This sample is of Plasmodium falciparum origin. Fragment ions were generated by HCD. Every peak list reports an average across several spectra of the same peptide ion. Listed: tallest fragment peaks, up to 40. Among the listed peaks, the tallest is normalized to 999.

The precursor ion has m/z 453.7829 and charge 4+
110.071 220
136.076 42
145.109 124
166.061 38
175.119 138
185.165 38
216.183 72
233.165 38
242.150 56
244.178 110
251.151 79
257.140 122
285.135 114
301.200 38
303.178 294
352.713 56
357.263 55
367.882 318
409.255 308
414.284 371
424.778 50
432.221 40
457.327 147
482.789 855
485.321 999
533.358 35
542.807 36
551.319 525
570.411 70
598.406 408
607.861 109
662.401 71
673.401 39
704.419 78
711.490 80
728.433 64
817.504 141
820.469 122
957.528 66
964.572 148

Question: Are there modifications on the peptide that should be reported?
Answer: Yes. To be listed: an iTRAQ 4-plex tag on the N-terminus and an iTRAQ 4-plex tag on K10.

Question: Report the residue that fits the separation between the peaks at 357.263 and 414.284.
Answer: Gap 57.021: glycine (G), residue mass 57.021.

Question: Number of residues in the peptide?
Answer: 13 amino acid residues.

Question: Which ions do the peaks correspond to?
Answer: 110.07: immonium H; 145.11: intact tag; 175.12: y1; 216.18: a1; 242.15: internal-LGA; 244.18: b1; 251.15: internal-LH; 257.14: internal-HF-CO; 285.14: internal-HF; 303.18: y2; 352.71: y4^2; 357.26: b2; 367.88: y7^3; 409.26: y5^2; 414.28: b3; 424.78: b7^2; 432.22: y3; 457.33: a4; 482.79: y6^2; 485.32: b4; 533.36: internal-FLK(itraq4); 542.81: y7-NH3^2; 551.32: y7^2; 570.41: a5; 598.41: b5; 607.86: y8^2; 662.40: internal-FLK(itraq4)E; 704.42: y4; 711.49: b6; 728.43: y11^2; 817.50: y5; 964.57: y6

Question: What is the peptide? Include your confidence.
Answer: (itraq4)-VLGALLHFLK(itraq4)EQR (99%)

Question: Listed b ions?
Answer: b1, b2, b3, b4, b5, b6 and b7.